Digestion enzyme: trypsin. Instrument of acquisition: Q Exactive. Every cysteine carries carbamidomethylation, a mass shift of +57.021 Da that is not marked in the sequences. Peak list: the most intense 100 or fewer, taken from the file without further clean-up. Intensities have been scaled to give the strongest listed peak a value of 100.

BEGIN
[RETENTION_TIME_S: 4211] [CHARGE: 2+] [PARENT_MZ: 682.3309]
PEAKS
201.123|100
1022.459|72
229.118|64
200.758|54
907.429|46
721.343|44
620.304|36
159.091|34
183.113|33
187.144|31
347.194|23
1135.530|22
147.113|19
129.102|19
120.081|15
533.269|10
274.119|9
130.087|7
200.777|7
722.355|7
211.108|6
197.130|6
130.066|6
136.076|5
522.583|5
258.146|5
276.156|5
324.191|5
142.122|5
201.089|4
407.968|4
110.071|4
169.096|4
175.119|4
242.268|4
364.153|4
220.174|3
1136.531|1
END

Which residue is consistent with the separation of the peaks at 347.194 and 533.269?
Subtraction gives 186.075, which matches the residue mass of tryptophan (W) (186.079).

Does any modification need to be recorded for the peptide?
No, there is none to report.

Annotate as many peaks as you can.
y1 (147.113), y2 (276.156), y3 (347.194), y4 (533.269), y5 (620.304), y6 (721.343), y7 (907.429), y8 (1022.459), y9 (1135.530), b2 (229.118), y1-H2O (129.102), y1-NH3 (130.087), y2-H2O (258.146), b2-H2O (211.108), b3-H2O (324.191), a2 (201.123), internal AE (201.089), internal SW (274.119), imm. W (159.091), y9 M+1 (1136.531)

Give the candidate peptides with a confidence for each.
1. EVIDWTSWAEK (confidence 99%)

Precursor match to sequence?
Calculated m/z 682.3301 implies an error of +1.2 ppm.

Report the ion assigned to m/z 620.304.
The identity of the m/z 620.304 peak is y5: the last 5 residues (SWAEK), charge 1+.